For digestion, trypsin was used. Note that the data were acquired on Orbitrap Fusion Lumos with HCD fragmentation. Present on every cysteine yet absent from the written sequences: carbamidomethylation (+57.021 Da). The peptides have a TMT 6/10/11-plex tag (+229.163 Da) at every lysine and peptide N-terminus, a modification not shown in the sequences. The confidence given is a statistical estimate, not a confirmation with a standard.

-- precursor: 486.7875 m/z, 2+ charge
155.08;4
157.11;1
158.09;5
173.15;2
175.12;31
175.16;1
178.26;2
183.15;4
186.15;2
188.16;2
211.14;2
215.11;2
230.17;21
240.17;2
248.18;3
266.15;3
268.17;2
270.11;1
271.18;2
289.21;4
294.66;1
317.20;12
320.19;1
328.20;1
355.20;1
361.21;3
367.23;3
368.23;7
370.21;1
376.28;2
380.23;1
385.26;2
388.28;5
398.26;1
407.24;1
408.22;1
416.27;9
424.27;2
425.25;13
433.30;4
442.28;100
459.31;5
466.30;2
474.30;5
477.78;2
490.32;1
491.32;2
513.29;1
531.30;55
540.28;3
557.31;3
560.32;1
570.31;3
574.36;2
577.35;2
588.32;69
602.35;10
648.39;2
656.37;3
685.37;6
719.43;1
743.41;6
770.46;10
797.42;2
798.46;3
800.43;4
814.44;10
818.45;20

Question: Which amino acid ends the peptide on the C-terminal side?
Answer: R, arginine.

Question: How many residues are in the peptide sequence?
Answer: Peptide length = 7 residues.

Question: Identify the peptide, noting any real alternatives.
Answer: SVDGPIR, 0.99

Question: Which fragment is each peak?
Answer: y1+ +R = 175.12; y3+ +PI = 385.26; y4+ +G = 442.28; y5+ +D = 557.31; y6+ +V = 656.37; b1+ +S = 317.20; b2+ +V = 416.27; b3+ +D = 531.30; b4+ +G = 588.32; b5+ +P = 685.37; b6+ +I = 798.46; y1-H2O+ = 157.11; y1-NH3+ = 158.09; y2-NH3+ = 271.18; y3-NH3+ = 368.23; y4-H2O+ = 424.27; y4-NH3+ = 425.25; y5-NH3+ = 540.28; b2-H2O+ = 398.26; b3-H2O+ = 513.29; b4-H2O+ = 570.31; a1+ = 289.21; a2+ = 388.28; a4+ = 560.32; a6+ = 770.46; parent-H2O++ = 477.78; int(GP) = 155.08; int(PI-CO) = 183.15; int(PI) = 211.14; int(GPI) = 268.17; int(DGP) = 270.11; intact tag = 230.17
Likely also present: MLQHAASNK, charge 3, m/z 486.62; its peaks: y1+ = 376.28; b2+ = 474.30; y2+ = 490.32; y3+ = 577.35; b3+ = 602.35; y4+ = 648.39; y5+ = 719.43